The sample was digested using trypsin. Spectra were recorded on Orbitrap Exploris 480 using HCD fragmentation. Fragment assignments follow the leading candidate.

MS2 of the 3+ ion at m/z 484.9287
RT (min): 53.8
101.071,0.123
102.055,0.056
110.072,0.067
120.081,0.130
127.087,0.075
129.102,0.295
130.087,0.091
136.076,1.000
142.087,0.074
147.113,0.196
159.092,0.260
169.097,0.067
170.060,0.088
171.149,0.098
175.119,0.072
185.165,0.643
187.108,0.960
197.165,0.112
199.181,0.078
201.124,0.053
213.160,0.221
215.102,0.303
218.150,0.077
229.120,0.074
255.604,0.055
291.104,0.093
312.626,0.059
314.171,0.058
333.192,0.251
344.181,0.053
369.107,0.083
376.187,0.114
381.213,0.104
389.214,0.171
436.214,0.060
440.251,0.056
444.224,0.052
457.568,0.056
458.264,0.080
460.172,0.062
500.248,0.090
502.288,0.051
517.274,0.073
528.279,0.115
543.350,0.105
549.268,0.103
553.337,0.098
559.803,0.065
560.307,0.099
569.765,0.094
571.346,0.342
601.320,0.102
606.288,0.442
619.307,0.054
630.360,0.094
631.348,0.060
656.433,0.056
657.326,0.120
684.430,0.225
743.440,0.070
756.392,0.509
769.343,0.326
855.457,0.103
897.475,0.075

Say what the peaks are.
[(147.113, "y1 +K"), (333.192, "y2 +W"), (549.268, "y4 +SE"), (606.288, "y5 +G"), (769.343, "y6 +Y"), (458.264, "b4"), (571.346, "b5 +L"), (684.430, "b6 +L"), (129.102, "y1-H2O"), (130.087, "y1-NH3"), (444.224, "y3-H2O"), (440.251, "b4-H2O"), (553.337, "b5-H2O"), (543.350, "a5"), (656.433, "a6"), (344.181, "ETL internal"), (102.055, "immonium E"), (136.076, "immonium Y"), (159.092, "immonium W")]

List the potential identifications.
{"KVETLLYGSEWK": "very high, 99%"}